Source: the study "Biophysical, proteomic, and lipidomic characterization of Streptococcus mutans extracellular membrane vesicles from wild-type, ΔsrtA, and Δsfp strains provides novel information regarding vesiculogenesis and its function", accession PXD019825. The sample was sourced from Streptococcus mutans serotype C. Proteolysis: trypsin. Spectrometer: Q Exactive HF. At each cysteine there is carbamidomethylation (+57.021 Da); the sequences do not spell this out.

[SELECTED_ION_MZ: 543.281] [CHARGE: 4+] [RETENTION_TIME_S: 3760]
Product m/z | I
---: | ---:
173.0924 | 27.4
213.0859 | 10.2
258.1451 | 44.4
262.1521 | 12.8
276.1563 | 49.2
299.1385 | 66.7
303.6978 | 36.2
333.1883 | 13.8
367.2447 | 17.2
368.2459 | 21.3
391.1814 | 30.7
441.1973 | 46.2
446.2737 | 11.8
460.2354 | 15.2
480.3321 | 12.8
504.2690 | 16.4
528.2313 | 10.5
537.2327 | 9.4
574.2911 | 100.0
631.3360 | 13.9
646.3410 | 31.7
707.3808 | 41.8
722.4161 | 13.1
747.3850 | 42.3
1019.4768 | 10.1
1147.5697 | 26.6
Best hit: KLQEAHPDIDIYTAALDEK
Probability: 90%
Could also be: -
PTMs: none
Calculated monoisotopic mass: 2169.0954 Da
Intensity explained: 66%
Bonds covered: 8 of 18
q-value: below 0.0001
Source protein: Uracil phosphoribosyltransferase (upp, Q8DST6)
Residues: 169-187
Fragment matches: TA internal 173.0924, PD internal 213.0859, y2-18 258.1451, y2 276.1563, y3 391.1814, PDID internal 441.1973, b8^2 460.2354, y4 504.2690, b10^2 574.2911, y6 646.3410, b6 707.3808, y7 747.3850, b10 1147.5697